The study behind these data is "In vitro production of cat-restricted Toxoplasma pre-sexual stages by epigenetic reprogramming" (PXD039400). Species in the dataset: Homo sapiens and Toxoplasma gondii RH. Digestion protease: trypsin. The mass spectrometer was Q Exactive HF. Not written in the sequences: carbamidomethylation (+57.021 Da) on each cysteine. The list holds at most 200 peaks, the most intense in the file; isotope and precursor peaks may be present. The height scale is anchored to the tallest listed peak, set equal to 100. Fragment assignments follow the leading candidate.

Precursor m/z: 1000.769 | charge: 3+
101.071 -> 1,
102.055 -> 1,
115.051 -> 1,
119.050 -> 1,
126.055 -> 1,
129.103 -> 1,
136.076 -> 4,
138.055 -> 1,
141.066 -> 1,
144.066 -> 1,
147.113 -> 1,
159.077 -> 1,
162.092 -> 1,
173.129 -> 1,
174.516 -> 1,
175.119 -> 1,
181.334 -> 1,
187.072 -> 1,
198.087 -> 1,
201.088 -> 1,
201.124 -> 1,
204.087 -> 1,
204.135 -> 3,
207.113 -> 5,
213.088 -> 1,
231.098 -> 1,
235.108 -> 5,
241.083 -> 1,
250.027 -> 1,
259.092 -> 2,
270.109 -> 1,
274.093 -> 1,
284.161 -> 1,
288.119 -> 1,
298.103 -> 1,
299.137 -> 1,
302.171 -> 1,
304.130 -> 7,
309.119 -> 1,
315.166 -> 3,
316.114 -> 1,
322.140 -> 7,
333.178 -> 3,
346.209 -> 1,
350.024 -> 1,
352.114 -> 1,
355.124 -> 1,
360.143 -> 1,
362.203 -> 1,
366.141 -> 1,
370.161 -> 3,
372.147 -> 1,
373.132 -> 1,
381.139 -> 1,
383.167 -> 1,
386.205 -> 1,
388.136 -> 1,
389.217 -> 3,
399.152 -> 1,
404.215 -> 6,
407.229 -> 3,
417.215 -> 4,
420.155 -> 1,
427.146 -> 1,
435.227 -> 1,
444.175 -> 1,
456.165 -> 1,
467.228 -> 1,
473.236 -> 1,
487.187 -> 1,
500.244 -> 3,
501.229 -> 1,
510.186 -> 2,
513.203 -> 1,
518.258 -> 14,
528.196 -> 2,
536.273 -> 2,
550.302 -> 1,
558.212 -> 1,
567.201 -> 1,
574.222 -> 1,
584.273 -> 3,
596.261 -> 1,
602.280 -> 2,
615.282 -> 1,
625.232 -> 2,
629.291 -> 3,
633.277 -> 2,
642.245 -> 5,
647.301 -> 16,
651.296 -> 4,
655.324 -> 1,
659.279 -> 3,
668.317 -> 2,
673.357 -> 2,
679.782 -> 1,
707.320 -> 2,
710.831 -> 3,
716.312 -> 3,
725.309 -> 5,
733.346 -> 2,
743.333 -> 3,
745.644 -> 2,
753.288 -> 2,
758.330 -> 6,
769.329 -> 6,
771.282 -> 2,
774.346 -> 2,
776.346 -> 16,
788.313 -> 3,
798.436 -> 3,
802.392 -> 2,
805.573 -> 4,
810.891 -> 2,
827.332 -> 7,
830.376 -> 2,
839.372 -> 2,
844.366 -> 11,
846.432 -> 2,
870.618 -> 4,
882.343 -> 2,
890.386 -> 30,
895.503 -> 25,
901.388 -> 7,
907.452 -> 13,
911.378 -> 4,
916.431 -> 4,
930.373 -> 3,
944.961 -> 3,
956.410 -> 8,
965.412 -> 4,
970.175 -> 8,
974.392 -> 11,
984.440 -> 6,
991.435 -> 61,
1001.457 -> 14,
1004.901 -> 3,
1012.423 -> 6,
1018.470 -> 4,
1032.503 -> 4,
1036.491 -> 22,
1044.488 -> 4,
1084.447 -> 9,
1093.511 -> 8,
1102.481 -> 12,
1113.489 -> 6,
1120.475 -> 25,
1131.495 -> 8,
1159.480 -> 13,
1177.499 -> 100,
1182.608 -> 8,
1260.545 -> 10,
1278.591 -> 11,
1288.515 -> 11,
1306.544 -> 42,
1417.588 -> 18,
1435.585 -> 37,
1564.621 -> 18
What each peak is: 101.071 imm Q, 102.055 imm E, 115.051 internal GG, 129.103 y1-18, 136.076 imm Y, 141.066 internal AS-18, 147.113 y1, 159.077 internal AS, 173.129 internal SI-28, 187.072 internal EG, 201.088 internal AE, 201.124 internal SI, 204.135 y2, 207.113 a2, 213.088 internal TE-18, 231.098 internal TE, 235.108 b2, 241.083 internal EE-18, 259.092 internal EE, 270.109 internal GTE-18, 284.161 internal SIT-18, 288.119 internal GTE, 298.103 internal EEG-18, 302.171 internal SIT, 304.130 b3-18, 315.166 y3-18, 316.114 internal EEG, 322.140 b3, 333.178 y3, 360.143 internal TEE, 386.205 y4-18, 388.136 internal EEE, 404.215 y4, 407.229 a4, 417.215 b4-18, 435.227 b4, 444.175 internal EENA, 473.236 internal TDKQ, 500.244 y5-18, 501.229 y5-17, 518.258 y5, 536.273 b5, 629.291 y6-18, 647.301 y6, 651.296 b6, 668.317 b13^2, 758.330 y7-18, 774.346 b15-18^2, 776.346 y7, 839.372 b16-17^2, 890.386 y8, 907.452 b8, 991.435 y9, 1036.491 b9, 1093.511 b10, 1120.475 y10, 1159.480 y11-18, 1177.499 y11, 1278.591 b12, 1306.544 y12, 1417.588 y13-18, 1435.585 y13, 1564.621 y14
Assignment: YASITDKQEGGQGTEEEGETNEENAEGK 99%
Mods: none
Molecular formula: C120H186N34O56
Intensity explained: 63%
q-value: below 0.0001
From protein: Translocation protein SEC62 (BN1205_014210, A0A0F7UQZ1)
Measured neutral mass: 2999.285 Da